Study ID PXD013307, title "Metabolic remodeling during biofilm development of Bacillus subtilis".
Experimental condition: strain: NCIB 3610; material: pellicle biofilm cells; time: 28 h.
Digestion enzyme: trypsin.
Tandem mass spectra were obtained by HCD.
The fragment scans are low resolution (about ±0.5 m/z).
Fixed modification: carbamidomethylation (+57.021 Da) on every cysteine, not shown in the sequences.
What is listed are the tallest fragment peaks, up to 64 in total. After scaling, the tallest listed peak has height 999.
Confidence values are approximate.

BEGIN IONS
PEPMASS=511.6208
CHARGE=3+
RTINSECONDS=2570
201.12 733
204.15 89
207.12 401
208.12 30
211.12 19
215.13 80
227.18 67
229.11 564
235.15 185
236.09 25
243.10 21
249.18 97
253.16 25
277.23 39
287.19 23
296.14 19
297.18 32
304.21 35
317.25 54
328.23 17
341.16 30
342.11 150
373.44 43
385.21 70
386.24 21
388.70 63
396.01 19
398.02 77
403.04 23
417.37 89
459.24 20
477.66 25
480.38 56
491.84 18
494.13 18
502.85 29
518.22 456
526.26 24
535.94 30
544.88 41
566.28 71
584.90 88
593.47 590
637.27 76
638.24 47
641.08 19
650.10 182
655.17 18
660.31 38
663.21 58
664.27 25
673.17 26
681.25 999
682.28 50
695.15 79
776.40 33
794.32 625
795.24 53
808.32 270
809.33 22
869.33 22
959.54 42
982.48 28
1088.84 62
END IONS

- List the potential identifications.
  1. SFIPENGKFPVIGK | confident

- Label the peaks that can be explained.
  204.15 y2 | 207.12 a2 | 235.15 b2 | 317.25 y3 | 417.37 a4 | 480.38 y9^2 | 544.88 y10^2 | 593.47 y11^2 | 650.10 y12^2 | 959.54 y9 | 1088.84 y10

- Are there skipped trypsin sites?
  Count: 1. Location: after K8.

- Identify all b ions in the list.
  b2.

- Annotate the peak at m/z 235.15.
  Identity of m/z 235.15: b2 - the first 2 residues (SF), charge 1+.